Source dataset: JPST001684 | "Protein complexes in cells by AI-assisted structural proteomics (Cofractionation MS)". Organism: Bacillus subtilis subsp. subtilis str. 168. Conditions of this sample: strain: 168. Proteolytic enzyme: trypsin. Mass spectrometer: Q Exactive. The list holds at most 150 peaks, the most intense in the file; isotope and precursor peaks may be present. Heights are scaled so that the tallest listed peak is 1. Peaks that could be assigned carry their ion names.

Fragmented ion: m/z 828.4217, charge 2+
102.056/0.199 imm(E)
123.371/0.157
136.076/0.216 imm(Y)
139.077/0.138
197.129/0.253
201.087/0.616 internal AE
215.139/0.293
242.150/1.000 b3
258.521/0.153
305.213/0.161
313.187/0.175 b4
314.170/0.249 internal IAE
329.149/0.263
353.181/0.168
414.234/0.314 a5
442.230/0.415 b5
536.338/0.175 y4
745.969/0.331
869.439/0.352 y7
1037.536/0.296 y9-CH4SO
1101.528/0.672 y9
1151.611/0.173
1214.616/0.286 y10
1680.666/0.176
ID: AGIAEIMTAM[+15.9949]DYLIK
P(correct): 0.85
Also possible: none of these (prob. 0.15)
Elemental formula: C73H122N16O23S2; Share of listed intensity explained: 69%; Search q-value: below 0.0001; Protein match: Peptidase T (pepT, P55179); Residues: 145-159; Taxon: Bacillus subtilis; Measured neutral mass: 1654.829 Da; Residues whose order the peaks leave open: A1-I3, M7-T8, A9-D11, Y12-K15